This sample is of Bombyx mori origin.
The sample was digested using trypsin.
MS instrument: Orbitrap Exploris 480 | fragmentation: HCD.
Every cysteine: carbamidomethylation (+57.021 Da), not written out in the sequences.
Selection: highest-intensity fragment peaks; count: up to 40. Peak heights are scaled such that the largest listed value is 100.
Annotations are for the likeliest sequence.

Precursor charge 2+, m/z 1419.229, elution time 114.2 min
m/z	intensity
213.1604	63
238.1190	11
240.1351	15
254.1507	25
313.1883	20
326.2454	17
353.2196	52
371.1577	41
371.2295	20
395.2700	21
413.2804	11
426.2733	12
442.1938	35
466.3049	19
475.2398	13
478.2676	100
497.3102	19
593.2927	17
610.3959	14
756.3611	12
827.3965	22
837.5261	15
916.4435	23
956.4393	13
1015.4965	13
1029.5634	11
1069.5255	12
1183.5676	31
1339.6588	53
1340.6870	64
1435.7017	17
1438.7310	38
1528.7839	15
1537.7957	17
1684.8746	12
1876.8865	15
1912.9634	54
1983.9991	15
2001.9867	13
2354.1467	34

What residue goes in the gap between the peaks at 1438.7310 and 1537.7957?
Delta = 99.0647; match: valine (V) (residue mass 99.0684).

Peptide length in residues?
Number of residues: 27.

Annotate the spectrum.
* 478.2676 = y4
* 213.1604 = b2
* 1912.9634 = y17
* 1339.6588 = y12
* 371.1577 = int PSAD
* 1438.7310 = y13
* 442.1938 = int PSADA
* 2354.1467 = y22
* 1183.5676 = y10
* 827.3965 = y7
* 395.2700 = b4-H2O
* 466.3049 = b5-H2O
* 1537.7957 = y14
* 593.2927 = y5
* 326.2454 = b3
* 1983.9991 = y18
* 956.4393 = y8
* 475.2398 = int PMFV
* 756.3611 = y6
* 1684.8746 = y15
* 1069.5255 = y9
* 413.2804 = b4

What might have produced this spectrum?
VIISAPSADAPMFVVGVNLEAYDPSFK [0.99]

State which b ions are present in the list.
b2, b3 and b4.

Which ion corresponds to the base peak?
m/z: 478.2676 | Ion: y4 | Description: the last 4 residues (PSFK), charge 1+

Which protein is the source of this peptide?
Glyceraldehyde-3-phosphate dehydrogenase (BmGAPDH, Q1EPM0), residues 116 to 142 (shared; other genes: 2).